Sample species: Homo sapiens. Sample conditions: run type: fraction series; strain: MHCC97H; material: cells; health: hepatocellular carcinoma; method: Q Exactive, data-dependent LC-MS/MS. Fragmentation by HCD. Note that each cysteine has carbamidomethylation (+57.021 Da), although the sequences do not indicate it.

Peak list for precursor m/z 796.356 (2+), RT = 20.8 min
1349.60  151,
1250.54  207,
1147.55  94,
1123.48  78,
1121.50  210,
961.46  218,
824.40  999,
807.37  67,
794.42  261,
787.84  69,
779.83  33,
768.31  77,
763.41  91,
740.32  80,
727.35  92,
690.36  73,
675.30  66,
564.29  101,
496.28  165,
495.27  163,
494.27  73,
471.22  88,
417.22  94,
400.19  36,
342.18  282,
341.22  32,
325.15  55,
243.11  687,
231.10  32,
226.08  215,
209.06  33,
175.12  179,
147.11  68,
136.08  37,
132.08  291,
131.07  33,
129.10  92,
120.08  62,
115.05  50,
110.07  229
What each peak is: y1 = 175.12; y3 = 417.22; y4 = 564.29; y5 = 727.35; y6 = 824.40; y7 = 961.46; y8 = 1121.50; y9 = 1250.54; y10 = 1349.60; y10^2+ = 675.30; b2 = 243.11; b3 = 342.18; b4 = 471.22; b6 = 768.31; y3-NH3 = 400.19; y6-NH3 = 807.37; b2-NH3 = 226.08; b3-NH3 = 325.15; a6 = 740.32; p-NH3^2+ = 787.84; imm(H) = 110.07; imm(F) = 120.08; imm(Y) = 136.08
Call: NQVECHPYFNQR
Confidence in the match: confident, 99%
PTMs: only the fixed ones | Formula: C68H98N22O21S | Theoretical neutral mass: 1590.6998 Da | Matched intensity: 72% | Measured neutral mass: 1590.697 Da